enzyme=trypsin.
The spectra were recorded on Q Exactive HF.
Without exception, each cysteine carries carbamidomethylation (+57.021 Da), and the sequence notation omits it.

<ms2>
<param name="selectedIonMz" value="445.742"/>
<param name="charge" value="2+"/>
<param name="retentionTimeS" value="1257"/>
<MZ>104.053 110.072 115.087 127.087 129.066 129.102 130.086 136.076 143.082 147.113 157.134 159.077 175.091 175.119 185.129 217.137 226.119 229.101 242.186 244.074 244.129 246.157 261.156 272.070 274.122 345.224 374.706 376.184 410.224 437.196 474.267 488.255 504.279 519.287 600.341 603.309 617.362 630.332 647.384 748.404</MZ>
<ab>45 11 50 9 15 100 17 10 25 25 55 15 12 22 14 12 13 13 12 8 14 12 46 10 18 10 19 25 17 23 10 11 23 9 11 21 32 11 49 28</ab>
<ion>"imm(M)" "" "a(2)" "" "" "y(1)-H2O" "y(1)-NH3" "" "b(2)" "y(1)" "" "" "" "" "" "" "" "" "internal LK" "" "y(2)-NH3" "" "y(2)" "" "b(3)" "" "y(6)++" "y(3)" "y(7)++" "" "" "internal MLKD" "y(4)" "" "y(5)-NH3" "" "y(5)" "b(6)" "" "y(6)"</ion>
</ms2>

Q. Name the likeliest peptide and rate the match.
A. AAMLKDNK - very strong